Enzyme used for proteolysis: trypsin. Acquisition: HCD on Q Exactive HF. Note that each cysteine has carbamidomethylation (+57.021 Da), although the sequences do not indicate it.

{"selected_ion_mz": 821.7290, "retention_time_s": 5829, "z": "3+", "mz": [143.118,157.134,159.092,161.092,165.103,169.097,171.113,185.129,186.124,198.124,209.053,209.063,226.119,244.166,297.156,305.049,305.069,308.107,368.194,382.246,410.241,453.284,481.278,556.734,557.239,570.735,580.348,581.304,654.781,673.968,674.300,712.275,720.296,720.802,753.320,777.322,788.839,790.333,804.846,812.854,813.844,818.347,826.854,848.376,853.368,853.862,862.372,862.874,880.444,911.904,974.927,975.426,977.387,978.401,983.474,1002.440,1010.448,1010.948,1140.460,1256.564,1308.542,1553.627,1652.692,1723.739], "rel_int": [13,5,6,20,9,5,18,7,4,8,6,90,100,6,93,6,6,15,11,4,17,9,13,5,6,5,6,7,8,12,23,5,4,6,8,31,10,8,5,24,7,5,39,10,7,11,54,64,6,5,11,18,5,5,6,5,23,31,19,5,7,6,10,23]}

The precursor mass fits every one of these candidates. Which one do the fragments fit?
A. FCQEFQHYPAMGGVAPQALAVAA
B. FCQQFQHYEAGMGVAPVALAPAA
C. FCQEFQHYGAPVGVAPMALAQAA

(A)

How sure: 0.99
Matched peaks: y2 (161.092) | b2 (308.107) | b5 (712.275) | b7 (977.387) | b8 (1140.460) | b8 2+ (570.735) | b10 (1308.542) | b10 2+ (654.781) | b11 2+ (720.296) | b13 (1553.627) | b13 2+ (777.322) | b14 (1652.692) | b14 2+ (826.854) | b15 (1723.739) | b15 2+ (862.372) | b17 2+ (974.927) | b18 2+ (1010.448) | b14-NH3 2+ (818.347) | b15-H2O 2+ (853.368) | b15-NH3 2+ (853.862) | int(APQ) (297.156) | int(APQA) (368.194) | int(PQAL) (410.241) | int(PQALA) (481.278) | int(PQALAV) (580.348) | b11 2+ M+1 (720.802) | b15 2+ M+1 (862.874) | b17 2+ M+1 (975.426) | b18 2+ M+1 (1010.948)